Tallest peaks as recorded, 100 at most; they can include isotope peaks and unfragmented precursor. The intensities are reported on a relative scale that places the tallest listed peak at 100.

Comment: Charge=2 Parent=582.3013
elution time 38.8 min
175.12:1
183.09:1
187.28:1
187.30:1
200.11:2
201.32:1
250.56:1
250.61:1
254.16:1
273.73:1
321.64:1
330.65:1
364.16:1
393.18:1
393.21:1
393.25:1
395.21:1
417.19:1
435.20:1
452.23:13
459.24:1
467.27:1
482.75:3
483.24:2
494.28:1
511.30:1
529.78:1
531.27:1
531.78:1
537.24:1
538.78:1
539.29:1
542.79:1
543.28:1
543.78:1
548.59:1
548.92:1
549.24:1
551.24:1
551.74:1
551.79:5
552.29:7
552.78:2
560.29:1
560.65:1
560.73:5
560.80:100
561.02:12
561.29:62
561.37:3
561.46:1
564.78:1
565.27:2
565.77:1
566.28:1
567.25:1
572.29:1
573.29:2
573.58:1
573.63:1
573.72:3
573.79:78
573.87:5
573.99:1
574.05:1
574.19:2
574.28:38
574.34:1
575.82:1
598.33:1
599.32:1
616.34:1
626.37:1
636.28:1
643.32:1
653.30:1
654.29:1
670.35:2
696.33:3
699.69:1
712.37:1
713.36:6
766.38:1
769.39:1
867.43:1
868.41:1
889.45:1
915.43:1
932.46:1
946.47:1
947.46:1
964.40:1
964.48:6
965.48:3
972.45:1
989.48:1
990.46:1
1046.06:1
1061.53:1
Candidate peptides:
1) (+43.01)-RPTISNGYGR (confidence 0.35)
2) another sequence or form (confidence 0.65)
Identified fragments: y(1) = 175.12 | b(1) = 200.11 | y(3) = 395.21 | y(4)-NH3 = 435.20 | y(4) = 452.23 | y(9)^2+ = 482.75 | y(9)^2+ 13C = 483.24 | b(4)-NH3 = 494.28 | b(4) = 511.30 | y(5)-NH3 = 549.24 | parent-H2O^2+ = 573.29 | parent-NH3^2+ = 573.79 | b(5) = 598.33 | y(6)-NH3 = 636.28 | y(6) = 653.30 | b(6) = 712.37 | y(7) = 766.38 | b(7) = 769.39 | y(8) = 867.43 | b(8)-NH3 = 915.43 | b(8) = 932.46 | y(9)-H2O = 946.47 | y(9)-NH3 = 947.46 | y(9) = 964.48 | b(9)-NH3 = 972.45 | b(9) = 989.48

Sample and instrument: Proteins were proteolysed with trypsin. MS instrument: LTQ Orbitrap | fragmentation: CID.